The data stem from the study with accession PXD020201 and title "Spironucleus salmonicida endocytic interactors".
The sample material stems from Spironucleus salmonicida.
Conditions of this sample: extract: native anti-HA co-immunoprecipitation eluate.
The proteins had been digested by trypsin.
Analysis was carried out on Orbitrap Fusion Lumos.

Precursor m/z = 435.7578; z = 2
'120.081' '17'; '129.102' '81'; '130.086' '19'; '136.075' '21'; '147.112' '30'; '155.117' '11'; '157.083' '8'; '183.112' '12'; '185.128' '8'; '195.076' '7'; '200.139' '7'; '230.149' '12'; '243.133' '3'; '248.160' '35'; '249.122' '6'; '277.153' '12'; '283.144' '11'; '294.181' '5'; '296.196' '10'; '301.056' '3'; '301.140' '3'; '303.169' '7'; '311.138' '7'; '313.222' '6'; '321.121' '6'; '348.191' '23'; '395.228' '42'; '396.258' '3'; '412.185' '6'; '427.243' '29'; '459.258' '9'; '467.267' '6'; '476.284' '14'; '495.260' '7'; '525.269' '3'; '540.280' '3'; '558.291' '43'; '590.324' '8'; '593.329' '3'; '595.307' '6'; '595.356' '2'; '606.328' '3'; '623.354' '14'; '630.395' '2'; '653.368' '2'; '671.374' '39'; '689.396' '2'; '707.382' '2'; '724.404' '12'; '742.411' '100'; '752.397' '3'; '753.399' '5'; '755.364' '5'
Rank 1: KAIYFTK (confidence 99%)
PTMs: none
Molecular formula: C43H67N9O10
Mass error: -0.0 ppm
Explained intensity: 87%
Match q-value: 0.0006
From protein: Dynein heavy chain (SS50377_12114, V6LU11)
Organism: Spironucleus salmonicida
Measured neutral mass: 869.501 Da
Stretches of unproven order: none
Peak labels: 120.08 (imm. F), 129.10 (y1-H2O), 130.09 (y1-NH3), 136.08 (imm. Y), 147.11 (y1), 183.11 (b2-NH3), 185.13 (AI internal), 200.14 (b2), 230.15 (y2-H2O), 248.16 (y2), 249.12 (FT internal), 277.15 (IY internal), 283.14 (YF-CO internal), 296.20 (b3-NH3), 311.14 (YF internal), 313.22 (b3), 348.19 (AIY internal), 395.23 (y3), 412.19 (YFT internal), 427.24 (p-NH3++), 459.26 (b4-NH3), 476.28 (b4), 495.26 (AIYF internal), 525.27 (IYFT internal), 540.28 (y4-H2O), 558.29 (y4), 595.36 (a5), 606.33 (b5-NH3), 623.35 (b5), 653.37 (y5-H2O), 671.37 (y5), 724.40 (b6), 742.41 (y6)